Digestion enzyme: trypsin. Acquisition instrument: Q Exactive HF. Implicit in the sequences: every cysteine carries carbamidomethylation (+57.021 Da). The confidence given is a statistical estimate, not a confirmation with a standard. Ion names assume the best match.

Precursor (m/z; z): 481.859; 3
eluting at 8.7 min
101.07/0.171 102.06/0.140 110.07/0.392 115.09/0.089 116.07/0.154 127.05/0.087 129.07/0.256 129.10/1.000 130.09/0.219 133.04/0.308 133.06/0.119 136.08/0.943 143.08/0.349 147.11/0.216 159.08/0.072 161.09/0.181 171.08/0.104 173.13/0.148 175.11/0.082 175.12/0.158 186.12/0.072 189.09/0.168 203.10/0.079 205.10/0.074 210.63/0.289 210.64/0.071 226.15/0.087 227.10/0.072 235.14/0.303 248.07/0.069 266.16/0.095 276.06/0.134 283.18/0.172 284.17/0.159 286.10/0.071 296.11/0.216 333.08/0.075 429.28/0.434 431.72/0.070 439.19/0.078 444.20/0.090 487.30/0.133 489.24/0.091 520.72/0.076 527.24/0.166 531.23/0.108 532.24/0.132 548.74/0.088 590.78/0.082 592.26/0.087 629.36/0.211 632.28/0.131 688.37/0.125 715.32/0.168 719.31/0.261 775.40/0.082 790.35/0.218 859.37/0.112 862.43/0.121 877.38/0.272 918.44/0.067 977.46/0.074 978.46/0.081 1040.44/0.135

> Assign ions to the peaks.
y1+ +K 147.11 | y2+ +H 284.17 | y3+ +C 444.20 | y4+ +S 531.23 | y5+ +T 632.28 | y6+ +S 719.31 | y7+ +A 790.35 | y8+ +S 877.38 | y8++ 439.19 | y9+ +Y 1040.44 | y9++ 520.72 | b2+ +AG 129.07 | y1-H2O+ 129.10 | y1-NH3+ 130.09 | y2-H2O+ 266.16 | y8-H2O+ 859.37 | a2+ 101.07 | int(GDC) 333.08 | imm H 110.07 | imm C(cam) 133.04 | imm Y 136.08

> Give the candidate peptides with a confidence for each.
AGDCYSASTSCHK
Chance of being right: 0.99

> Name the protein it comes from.
Uncharacterized protein LOC116293538 isoform X1 (LOC116293538, A0A6P8HKE0, Actinia tenebrosa), residues 4415 to 4427.

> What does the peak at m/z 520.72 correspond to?
m/z 520.72, ion y9++, the last 9 residues (YSASTSCHK), charge 2+.

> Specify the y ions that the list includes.
y1, y2, y3, y4, y5, y6, y7, y8 and y9.